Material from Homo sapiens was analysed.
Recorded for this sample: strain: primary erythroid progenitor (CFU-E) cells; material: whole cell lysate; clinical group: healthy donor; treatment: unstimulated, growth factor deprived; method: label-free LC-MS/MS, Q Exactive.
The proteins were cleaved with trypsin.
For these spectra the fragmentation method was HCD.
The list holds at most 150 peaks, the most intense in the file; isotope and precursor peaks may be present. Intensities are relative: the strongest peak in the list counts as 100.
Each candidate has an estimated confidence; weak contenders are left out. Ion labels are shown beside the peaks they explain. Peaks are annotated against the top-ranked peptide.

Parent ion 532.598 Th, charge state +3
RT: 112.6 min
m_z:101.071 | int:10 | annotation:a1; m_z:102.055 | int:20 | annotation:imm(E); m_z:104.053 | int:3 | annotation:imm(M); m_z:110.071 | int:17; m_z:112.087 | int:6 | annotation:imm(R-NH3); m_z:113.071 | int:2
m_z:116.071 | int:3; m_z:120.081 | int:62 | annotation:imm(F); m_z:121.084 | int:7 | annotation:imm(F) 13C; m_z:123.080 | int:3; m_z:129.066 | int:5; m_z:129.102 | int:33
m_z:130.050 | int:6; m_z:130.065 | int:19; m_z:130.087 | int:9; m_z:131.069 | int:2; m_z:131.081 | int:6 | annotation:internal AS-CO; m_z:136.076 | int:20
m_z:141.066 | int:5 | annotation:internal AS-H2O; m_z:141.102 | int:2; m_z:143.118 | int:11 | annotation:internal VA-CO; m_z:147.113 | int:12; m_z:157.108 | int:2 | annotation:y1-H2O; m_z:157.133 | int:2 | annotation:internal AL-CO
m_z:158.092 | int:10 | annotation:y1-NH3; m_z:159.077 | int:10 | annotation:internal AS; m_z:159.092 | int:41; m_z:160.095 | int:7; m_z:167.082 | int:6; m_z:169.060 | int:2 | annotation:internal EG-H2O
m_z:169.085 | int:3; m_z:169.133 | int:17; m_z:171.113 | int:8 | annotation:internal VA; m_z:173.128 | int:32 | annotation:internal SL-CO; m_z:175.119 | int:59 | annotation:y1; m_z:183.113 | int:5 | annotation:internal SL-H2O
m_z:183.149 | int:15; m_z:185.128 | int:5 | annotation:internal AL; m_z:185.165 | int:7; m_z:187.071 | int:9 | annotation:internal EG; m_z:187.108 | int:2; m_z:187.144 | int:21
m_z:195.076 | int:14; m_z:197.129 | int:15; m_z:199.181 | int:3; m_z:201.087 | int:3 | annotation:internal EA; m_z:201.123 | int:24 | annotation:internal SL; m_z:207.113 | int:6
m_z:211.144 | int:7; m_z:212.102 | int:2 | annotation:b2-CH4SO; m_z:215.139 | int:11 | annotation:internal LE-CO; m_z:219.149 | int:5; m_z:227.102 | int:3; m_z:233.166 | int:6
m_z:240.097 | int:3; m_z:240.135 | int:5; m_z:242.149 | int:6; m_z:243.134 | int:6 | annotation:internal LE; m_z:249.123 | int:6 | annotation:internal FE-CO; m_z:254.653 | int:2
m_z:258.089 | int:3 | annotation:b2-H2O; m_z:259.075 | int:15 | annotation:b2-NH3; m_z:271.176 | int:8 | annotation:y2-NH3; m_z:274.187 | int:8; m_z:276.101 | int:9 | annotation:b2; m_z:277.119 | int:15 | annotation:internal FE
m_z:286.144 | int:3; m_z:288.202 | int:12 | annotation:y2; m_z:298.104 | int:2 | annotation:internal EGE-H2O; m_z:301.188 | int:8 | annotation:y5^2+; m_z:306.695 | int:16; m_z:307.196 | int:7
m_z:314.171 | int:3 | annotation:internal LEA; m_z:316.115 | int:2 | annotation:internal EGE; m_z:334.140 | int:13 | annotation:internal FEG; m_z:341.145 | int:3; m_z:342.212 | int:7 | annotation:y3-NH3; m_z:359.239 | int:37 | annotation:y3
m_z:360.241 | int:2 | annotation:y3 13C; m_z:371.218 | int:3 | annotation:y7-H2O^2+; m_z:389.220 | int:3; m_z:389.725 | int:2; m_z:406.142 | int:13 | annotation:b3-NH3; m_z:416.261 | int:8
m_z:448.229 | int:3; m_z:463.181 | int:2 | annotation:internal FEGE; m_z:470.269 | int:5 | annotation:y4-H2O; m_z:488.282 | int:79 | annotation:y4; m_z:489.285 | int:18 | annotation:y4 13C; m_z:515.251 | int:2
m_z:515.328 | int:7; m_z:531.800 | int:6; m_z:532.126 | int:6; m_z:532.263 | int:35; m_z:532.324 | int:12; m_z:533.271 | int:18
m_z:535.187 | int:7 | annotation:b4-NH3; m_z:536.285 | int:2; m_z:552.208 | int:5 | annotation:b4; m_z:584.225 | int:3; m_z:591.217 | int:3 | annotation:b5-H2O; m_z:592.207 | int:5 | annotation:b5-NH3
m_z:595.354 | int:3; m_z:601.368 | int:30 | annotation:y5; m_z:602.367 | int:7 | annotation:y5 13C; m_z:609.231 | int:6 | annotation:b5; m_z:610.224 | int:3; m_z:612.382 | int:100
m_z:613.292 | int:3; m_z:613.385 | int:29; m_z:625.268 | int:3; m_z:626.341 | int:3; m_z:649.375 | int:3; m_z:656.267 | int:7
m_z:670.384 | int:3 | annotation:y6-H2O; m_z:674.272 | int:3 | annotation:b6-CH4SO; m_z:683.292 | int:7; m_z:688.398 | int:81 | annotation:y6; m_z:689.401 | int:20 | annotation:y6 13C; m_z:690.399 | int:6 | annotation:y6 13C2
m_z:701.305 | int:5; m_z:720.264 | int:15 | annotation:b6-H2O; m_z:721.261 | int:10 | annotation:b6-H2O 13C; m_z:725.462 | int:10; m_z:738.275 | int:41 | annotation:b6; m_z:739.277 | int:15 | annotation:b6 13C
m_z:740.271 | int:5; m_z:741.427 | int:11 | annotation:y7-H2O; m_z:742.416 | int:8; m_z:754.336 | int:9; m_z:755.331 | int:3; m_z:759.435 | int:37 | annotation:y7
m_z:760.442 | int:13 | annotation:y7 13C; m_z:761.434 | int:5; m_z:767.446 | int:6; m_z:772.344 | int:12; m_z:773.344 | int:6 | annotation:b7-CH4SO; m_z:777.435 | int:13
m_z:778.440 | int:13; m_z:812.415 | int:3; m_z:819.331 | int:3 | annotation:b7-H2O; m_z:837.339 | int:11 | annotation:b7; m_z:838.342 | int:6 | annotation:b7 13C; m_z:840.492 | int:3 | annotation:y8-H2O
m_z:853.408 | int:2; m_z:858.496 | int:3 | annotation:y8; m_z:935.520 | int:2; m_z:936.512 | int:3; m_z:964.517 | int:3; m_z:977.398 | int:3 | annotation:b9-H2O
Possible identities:
#1 QM[Oxidation]FEGEVASLEALR (0.99)
Molecular formula: C68H110N18O24S
Intensity explained: 56%
Bonds covered: 11 of 13
Source protein: Fructosamine-3-kinase (FN3K, Q9H479)
Protein positions: 50-63
Protein's organism: Homo sapiens
Neutral mass: 1594.772 Da
Residues the ladder does not order: Q1-M2, F3-E4